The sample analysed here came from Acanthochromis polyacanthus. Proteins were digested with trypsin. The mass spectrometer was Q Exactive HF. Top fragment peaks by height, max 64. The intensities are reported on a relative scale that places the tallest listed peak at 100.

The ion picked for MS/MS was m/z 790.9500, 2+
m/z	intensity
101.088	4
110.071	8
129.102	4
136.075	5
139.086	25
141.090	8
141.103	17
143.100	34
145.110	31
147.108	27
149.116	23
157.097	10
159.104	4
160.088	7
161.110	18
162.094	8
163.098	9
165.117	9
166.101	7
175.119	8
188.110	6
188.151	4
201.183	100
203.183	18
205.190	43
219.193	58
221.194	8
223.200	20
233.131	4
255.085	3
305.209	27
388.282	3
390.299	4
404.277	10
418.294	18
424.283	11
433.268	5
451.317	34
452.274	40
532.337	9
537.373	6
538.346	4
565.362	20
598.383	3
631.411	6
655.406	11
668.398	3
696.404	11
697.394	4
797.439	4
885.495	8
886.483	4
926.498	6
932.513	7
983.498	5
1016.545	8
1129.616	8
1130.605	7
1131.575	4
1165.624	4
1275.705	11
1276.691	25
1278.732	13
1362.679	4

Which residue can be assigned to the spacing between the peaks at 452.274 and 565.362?
gap=113.088; residue=leucine or isoleucine (L/I); residue mass=113.084

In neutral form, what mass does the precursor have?
From (m/z − 1.00728) × 2 we get 1579.885 Da.

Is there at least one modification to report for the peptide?
Yes, specifically an iTRAQ 8-plex tag on the N-terminus and an iTRAQ 8-plex tag on K8.

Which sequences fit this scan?
[+304.2054]-FLMTEGFK[+304.2054], probability 99%

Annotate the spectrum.
cleaved tag (305.209); a1 (424.283); y1 (451.317); b1 (452.274); a2 (537.373); b2 (565.362); y2 (598.383); y3 (655.406); a3 (668.398); b3 (696.404); b4 (797.439); y5 (885.495); b5 (926.498); y6 (1016.545); y7 (1129.616)

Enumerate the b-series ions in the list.
b1, b2, b3, b4 and b5.

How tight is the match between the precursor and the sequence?
The mass error is -2.5 ppm, as the calculated m/z is 790.9520.

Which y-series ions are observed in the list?
y1, y2, y3, y5, y6 and y7.